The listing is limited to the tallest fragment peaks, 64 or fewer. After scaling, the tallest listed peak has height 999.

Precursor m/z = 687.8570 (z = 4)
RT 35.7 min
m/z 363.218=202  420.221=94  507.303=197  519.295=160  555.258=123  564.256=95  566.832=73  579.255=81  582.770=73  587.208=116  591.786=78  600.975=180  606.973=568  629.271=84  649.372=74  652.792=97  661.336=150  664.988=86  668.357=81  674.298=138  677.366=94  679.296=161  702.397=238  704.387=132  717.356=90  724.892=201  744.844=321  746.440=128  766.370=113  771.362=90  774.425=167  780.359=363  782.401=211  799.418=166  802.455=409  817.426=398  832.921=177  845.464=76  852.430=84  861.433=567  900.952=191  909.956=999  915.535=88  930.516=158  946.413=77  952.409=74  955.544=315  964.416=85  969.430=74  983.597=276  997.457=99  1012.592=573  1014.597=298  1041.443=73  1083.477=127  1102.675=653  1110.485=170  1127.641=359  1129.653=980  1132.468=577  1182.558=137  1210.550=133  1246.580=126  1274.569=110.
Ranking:
- VGPPPAPSGGLPGTDNSDQARDFALALK, fairly high, 90%
Elemental formula: C120H190N34O40
Theoretical neutral mass: 2747.3879 Da
Bonds covered: 8 of 27
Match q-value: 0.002
Precursor neutral mass: 2747.399 Da
Residues whose order the peaks leave open: V1-A6, P7-G10, N16-D18, Q19-K28
Interpreted peaks: b6 = 519.295, y10++ = 566.832, y17+++ = 606.973, y13++ = 724.892, y14++ = 782.401, b10-H2O = 799.418, b10 = 817.426, y15++ = 832.921, y16-H2O++ = 852.430, y16++ = 861.433, y17-H2O++ = 900.952, y17++ = 909.956, y8-H2O = 915.535, b11 = 930.516

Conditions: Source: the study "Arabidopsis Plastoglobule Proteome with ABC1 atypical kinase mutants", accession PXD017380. Derived from Arabidopsis thaliana. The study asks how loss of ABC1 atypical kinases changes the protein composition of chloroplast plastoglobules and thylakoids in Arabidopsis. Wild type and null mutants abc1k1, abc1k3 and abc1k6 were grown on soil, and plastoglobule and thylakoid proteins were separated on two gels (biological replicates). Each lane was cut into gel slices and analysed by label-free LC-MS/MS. Sample details: strain: Col-0; time: 2.5 weeks growth; medium: soil, 16 hour photoperiod. For digestion, trypsin was used. MS used: Q Exactive.